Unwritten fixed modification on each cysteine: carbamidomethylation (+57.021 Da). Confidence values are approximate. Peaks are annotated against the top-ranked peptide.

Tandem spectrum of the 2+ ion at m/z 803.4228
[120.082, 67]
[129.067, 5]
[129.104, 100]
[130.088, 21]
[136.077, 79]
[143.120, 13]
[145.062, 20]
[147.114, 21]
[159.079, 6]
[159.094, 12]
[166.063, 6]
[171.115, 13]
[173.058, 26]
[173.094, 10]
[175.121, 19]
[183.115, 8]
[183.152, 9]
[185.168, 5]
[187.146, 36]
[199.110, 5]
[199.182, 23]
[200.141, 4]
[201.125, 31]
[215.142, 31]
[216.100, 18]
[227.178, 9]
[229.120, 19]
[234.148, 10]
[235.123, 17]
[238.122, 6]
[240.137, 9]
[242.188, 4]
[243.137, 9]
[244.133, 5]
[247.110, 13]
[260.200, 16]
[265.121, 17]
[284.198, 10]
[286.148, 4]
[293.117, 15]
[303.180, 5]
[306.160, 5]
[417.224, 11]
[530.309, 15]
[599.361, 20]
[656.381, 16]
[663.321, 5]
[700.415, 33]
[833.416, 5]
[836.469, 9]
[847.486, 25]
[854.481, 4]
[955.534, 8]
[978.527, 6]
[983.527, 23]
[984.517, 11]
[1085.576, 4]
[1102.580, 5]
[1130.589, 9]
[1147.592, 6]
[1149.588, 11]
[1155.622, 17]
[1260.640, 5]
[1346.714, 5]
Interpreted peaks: none
ID: no peptide assigned

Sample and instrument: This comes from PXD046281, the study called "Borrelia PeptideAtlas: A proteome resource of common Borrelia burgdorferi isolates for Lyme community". The sample was taken from Borreliella burgdorferi. Recorded for this sample: strain: B31; time: stationary phase; method: Q Exactive.